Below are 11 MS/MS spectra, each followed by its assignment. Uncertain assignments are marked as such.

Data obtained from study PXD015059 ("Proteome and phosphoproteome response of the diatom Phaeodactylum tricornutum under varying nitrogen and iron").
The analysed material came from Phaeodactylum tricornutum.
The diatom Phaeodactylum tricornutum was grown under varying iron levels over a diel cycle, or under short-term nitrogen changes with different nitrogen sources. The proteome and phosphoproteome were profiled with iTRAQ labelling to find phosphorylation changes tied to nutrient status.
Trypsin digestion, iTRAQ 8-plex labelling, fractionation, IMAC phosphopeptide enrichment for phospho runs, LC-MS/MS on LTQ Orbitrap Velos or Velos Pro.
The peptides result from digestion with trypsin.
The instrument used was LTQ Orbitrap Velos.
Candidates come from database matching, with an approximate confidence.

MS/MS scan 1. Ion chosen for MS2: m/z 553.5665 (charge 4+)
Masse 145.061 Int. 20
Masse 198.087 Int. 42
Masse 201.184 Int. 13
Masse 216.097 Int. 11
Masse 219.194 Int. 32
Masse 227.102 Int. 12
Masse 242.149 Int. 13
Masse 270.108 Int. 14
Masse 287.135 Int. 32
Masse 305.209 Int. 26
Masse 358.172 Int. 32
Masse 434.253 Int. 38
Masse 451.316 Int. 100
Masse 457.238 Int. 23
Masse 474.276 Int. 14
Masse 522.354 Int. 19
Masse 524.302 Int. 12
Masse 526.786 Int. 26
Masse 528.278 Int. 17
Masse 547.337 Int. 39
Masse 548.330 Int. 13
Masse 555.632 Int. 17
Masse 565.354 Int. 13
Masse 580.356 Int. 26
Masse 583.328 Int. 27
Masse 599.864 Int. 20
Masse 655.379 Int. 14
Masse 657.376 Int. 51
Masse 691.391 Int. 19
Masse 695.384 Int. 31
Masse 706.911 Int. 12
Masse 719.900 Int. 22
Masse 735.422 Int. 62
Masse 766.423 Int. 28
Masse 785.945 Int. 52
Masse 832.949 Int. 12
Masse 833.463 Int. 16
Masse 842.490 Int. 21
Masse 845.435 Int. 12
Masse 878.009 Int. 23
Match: (+304.21)-ELPEEAFRVDAQAK(+304.21)
Match probability: 60%
Close rivals: none in contention
Fragment assignments: 305.21 (cleaved tag); 434.25 (b1+); 451.32 (y1+); 522.35 (y2+); 547.34 (b2+); 555.63 (y12+++); 655.38 (y9++); 719.90 (y10++); 832.95 (y12++); 845.44 (b12++)

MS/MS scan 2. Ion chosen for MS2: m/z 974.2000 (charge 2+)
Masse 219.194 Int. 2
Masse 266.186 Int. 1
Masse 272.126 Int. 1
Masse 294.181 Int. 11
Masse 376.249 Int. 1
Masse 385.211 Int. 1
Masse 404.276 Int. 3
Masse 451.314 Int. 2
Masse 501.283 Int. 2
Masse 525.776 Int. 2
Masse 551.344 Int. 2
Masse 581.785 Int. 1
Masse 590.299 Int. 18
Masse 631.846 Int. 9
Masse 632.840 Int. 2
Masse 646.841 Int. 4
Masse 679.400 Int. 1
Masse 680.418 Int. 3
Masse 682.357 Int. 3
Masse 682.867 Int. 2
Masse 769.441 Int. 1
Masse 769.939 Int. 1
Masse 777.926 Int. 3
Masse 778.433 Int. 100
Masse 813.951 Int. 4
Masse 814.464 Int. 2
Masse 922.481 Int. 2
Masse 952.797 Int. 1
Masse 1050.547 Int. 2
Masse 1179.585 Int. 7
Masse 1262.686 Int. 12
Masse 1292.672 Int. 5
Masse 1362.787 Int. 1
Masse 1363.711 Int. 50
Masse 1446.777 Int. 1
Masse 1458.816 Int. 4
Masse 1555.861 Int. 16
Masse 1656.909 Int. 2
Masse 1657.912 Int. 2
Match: unknown

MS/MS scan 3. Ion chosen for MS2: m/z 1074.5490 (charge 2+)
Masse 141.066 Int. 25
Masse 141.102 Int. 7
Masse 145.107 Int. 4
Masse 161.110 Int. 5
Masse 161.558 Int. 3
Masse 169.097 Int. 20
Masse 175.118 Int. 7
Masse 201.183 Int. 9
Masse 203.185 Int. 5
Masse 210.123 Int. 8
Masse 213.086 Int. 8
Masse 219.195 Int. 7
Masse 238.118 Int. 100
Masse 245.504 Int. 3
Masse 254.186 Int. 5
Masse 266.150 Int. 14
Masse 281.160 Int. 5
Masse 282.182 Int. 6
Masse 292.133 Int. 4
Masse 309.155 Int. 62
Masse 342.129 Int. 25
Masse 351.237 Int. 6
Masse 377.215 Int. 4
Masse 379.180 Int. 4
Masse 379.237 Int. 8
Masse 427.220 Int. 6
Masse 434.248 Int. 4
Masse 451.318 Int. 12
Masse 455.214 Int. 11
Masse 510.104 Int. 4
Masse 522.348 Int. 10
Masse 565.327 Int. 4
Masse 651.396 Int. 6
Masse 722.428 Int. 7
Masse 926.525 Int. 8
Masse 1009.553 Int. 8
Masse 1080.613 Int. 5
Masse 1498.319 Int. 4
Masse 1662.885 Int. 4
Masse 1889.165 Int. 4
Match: no peptide assigned

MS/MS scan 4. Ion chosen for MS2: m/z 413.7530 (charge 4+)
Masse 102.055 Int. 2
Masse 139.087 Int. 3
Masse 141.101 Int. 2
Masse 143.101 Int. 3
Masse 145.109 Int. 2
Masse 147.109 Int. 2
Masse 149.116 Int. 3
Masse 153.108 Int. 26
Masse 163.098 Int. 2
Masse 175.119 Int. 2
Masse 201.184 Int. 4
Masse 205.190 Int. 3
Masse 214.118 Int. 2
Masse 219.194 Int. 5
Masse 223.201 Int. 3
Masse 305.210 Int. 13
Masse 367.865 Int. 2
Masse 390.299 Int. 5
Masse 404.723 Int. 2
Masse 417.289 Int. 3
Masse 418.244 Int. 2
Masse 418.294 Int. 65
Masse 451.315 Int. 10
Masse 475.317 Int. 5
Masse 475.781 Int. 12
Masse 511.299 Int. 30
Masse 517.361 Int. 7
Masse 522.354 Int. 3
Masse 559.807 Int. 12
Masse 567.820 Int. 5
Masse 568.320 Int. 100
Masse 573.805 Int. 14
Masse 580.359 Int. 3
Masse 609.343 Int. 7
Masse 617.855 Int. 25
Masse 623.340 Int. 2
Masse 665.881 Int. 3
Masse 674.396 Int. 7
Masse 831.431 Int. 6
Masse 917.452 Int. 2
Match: (+304.21)-LVNADRVEK(+304.21)
Match probability: 95%
Close rivals: none in contention
Elemental formula: C58[13C]14H126N20[15N]2O21
Theoretical neutral mass: 1650.9878 Da
Error: -3.0 ppm
Source protein: Uncharacterized protein (PTTT1_LOCUS2412, A0A8J9RY79)
Fragment assignments: 102.06 (Imm-E); 214.12 (int. VN); 305.21 (cleaved tag); 390.30 (a1+); 418.29 (b1+); 451.32 (y1+); 475.78 (y5++); 511.30 (y6++); 517.36 (b2+); 559.81 (y7-NH3++); 568.32 (y7++); 580.36 (y2+); 609.34 (y8-NH3++); 617.86 (y8++)

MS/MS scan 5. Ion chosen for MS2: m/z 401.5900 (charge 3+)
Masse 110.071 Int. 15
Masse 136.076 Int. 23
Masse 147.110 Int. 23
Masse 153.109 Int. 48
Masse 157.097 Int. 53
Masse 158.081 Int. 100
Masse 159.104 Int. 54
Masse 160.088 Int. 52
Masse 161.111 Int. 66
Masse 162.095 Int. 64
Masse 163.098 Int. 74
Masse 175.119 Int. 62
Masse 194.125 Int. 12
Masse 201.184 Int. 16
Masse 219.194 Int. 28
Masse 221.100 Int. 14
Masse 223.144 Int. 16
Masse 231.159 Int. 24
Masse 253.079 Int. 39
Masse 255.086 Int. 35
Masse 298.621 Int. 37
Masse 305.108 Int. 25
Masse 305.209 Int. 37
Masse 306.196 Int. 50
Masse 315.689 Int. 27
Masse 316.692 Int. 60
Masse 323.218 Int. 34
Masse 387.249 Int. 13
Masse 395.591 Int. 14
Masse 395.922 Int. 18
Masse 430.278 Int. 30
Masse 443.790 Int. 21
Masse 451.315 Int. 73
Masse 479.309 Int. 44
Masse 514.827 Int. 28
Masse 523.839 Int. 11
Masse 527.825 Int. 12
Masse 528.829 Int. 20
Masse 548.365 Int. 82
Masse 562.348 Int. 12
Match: (+304.21)-RQALLAAR
Match probability: 45%
Close rivals: none in contention
Fragment assignments: 175.12 (y1+); 231.16 (b1++); 305.21 (cleaved tag); 387.25 (b4++); 395.59 (p-H2O+++); 395.92 (p-H2O+++ iso1); 430.28 (y4+); 443.79 (b5++); 479.31 (b6++); 514.83 (b7++)

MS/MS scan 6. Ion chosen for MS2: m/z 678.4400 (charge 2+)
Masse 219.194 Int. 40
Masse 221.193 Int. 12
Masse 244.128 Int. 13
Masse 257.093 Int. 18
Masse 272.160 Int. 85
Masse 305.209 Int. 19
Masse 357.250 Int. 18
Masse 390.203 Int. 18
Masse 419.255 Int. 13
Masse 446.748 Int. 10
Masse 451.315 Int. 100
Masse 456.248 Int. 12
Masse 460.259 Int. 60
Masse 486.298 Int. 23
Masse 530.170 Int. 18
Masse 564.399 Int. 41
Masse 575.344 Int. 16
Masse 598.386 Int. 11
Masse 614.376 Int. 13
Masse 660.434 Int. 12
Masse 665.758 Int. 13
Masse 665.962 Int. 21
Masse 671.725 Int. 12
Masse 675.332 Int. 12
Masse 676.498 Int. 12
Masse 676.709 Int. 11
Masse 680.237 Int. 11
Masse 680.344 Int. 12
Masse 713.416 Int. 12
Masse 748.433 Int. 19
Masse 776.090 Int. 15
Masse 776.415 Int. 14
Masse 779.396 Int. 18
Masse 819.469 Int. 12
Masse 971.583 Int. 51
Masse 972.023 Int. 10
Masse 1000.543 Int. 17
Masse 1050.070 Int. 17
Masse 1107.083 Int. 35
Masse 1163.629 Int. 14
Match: not identified

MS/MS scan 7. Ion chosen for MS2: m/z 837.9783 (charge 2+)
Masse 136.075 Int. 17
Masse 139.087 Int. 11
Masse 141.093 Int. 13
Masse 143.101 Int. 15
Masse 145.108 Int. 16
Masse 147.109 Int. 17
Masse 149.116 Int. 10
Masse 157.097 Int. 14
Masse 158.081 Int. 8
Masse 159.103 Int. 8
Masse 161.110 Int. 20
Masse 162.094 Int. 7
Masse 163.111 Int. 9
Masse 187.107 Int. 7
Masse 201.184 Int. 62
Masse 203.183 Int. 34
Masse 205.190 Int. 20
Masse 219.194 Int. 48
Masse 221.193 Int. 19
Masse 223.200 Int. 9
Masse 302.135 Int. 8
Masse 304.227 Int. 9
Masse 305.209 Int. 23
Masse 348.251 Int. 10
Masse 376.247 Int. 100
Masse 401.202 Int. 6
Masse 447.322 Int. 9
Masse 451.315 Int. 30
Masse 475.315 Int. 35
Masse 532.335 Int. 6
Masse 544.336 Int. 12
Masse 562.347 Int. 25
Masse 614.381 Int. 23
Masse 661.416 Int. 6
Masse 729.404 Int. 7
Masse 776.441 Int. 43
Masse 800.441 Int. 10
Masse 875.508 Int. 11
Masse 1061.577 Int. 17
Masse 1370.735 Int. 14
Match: no reliable match

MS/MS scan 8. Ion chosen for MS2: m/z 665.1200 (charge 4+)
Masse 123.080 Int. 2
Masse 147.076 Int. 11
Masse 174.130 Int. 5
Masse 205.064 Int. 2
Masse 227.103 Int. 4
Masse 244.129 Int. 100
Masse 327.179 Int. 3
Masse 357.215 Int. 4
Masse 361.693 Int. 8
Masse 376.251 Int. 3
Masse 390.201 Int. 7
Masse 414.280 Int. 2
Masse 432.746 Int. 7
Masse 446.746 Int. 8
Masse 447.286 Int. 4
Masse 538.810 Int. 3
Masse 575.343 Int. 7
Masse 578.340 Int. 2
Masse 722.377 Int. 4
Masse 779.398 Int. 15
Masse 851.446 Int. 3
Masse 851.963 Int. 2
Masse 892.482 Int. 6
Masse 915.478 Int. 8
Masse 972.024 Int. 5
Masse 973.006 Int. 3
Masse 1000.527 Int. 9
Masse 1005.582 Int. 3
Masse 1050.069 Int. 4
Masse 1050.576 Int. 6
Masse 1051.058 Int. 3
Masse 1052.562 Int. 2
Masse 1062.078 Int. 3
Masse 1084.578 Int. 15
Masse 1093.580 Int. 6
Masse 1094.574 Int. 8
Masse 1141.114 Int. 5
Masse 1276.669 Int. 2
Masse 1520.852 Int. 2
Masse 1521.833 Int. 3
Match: (+304.21)-AAQMGILAFMVHEQLGVSLLPQ
Match probability: 90%
Close rivals: none in contention
Elemental formula: C113[13C]7H197N30[15N]O32S2
Theoretical neutral mass: 2656.4388 Da
Error: +4.6 ppm
Source protein: Fucoxanthin-chlorophyll a-c binding protein C, chloroplastic (FCPC, Q08586)
Fragment assignments: 147.08 (y1+); 227.10 (y2-NH3+); 244.13 (y2+); 357.22 (y3+); 376.25 (b1+); 447.29 (b2+); 575.34 (b3+); 973.01 (b15++); 1051.06 (b17++); 1094.57 (b18++)

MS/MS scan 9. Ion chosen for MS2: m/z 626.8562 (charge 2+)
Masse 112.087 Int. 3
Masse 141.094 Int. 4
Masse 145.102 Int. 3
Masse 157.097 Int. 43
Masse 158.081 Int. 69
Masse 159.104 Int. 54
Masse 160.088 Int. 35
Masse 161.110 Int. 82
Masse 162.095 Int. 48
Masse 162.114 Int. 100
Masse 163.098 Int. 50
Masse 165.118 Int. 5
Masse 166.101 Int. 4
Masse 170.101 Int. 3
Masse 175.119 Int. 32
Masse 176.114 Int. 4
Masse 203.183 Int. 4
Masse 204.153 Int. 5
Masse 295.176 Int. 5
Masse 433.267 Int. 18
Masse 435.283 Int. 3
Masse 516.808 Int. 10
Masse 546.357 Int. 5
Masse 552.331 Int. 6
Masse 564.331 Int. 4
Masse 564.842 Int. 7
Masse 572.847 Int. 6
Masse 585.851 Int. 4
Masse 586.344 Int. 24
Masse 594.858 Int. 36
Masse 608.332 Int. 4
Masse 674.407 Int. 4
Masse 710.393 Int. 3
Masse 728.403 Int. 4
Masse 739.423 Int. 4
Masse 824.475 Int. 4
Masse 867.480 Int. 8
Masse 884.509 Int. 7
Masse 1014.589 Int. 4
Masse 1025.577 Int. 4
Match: (+304.21)-QLQM(+15.99)TRR
Match probability: 45%
Close rivals: none in contention
Fragment assignments: 112.09 (Imm-R-NH3); 175.12 (y1+); 433.27 (b1+); 546.36 (b2+); 594.86 (p-CH4SO++); 674.41 (b3+)

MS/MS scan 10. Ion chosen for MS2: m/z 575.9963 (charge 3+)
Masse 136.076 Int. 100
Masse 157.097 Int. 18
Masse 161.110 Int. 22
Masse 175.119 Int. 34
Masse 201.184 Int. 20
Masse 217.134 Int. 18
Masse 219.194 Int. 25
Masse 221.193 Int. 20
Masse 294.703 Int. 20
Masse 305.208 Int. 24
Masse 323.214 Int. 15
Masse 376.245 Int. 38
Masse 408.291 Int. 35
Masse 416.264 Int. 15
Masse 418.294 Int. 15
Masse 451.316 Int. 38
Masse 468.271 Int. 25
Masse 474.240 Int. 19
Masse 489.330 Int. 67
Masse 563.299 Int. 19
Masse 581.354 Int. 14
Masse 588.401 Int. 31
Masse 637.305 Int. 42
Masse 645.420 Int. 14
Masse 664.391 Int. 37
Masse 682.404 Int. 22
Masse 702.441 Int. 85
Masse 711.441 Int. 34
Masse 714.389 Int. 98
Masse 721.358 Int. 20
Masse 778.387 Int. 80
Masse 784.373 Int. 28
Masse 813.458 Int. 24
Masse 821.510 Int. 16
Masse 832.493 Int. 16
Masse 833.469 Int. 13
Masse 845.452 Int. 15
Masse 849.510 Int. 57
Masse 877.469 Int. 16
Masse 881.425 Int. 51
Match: (+304.21)-ALVGGFVGSAM(+15.99)GALR
Match probability: 90%
Close rivals: none in contention
Elemental formula: C69[13C]7H128N21[15N]O21S
Theoretical neutral mass: 1724.9550 Da
Error: +7.0 ppm
Source protein: Rab3-GAP regulatory subunit N-terminal domain-containing protein (PHATRDRAFT_43586, B7FSR3)
Fragment assignments: 175.12 (y1+); 376.25 (b1+); 416.26 (y4+); 489.33 (b2+); 563.30 (y5+); 588.40 (b3+); 645.42 (b4+); 702.44 (b5+); 714.39 (y8-CH4SO+); 721.36 (y7+); 778.39 (y8+); 813.46 (y9-CH4SO+); 849.51 (b6+); 877.47 (y9+)

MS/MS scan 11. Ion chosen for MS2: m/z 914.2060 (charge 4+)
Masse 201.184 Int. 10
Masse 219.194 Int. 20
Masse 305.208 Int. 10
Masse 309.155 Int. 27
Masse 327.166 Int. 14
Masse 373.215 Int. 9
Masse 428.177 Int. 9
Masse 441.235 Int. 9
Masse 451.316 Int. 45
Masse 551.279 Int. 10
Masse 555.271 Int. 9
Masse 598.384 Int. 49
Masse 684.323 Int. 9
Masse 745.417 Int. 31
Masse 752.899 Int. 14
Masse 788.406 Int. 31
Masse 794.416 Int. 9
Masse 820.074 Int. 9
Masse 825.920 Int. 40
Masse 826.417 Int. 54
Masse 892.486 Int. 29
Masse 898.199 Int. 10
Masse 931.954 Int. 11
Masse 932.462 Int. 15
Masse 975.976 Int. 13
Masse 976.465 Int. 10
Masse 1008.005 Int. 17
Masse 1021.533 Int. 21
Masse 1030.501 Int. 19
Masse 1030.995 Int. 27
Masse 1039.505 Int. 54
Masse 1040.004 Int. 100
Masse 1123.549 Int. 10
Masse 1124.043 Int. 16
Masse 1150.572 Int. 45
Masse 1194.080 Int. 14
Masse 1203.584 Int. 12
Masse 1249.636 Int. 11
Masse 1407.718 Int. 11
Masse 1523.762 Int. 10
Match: unknown